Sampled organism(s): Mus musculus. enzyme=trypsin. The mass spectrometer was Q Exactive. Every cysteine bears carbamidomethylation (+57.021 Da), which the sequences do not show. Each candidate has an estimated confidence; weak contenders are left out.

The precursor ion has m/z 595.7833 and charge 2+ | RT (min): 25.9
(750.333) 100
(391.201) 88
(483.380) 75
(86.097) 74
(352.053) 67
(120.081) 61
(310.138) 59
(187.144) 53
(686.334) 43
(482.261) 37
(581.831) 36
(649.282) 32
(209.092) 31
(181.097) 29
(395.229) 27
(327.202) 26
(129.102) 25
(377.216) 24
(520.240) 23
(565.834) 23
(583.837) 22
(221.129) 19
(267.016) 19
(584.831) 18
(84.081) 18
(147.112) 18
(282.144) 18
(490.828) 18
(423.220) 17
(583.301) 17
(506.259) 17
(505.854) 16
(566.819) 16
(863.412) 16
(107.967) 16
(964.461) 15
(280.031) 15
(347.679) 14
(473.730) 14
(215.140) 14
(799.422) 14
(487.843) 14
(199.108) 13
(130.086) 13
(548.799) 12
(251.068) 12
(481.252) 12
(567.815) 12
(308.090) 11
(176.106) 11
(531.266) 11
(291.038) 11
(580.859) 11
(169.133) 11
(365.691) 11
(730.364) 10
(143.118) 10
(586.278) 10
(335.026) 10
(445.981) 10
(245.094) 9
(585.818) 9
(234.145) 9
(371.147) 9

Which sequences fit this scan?
EPTLTEEPM(ox)K
Est. probability: 99%

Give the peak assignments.
y6+ (750.333), y3+ (391.201), Imm-L/I (86.097), b3-H2O+ (310.138), y6-CH4SO+ (686.334), y5+ (649.282), b2-H2O+ (209.092), y3-CH4SO+ (327.202), y1-H2O+ (129.102), y4+ (520.240), Imm-K-NH3 (84.081), y1+ (147.112), b4-H2O+ (423.220), y7+ (863.412), y8+ (964.461), y8-H2O++ (473.730), a2+ (199.108), y1-NH3+ (130.086), y9++ (531.266)